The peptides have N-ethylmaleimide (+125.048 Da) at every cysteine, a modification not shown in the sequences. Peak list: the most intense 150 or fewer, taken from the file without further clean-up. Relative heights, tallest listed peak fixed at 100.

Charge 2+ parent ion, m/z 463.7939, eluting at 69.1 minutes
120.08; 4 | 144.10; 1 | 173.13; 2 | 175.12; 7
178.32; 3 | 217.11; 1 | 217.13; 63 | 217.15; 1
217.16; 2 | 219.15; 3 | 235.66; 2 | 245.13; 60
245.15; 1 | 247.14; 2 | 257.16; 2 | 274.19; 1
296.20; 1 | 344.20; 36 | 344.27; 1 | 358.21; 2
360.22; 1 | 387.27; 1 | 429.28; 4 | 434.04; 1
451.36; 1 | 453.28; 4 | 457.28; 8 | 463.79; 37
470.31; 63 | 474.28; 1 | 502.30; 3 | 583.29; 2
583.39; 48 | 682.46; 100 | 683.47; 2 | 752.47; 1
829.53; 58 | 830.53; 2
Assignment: PFVLPVVR, probability 0.99
Modifications: none; Elemental formula: C46H75N11O9; Calculated monoisotopic mass: 925.5749 Da; Precursor neutral mass: 925.573 Da; Residues whose order the peaks leave open: P5-V6
Explained peaks: 682.46 y(6), 217.13 a(2), 470.31 y(4), 245.13 b(2), 829.53 y(7), 583.39 y(5), 463.79 precursor^2, 344.20 b(3), 457.28 b(4), 175.12 y(1), 429.28 a(4), 453.28 y(4)-NH3, 120.08 imm. F, 219.15 int. FV-CO, 247.14 int. FV, 830.53 y(7) iso1, 257.16 y(2)-NH3, 235.66 y(4)^2, 274.19 y(2), 752.47 b(7), 296.20 int. PVV

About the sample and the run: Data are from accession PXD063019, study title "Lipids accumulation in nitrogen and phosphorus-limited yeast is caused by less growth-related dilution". The study's record names Yarrowia lipolytica and Rhodotorula toruloides. Enzyme: trypsin. For these spectra the fragmentation method was HCD.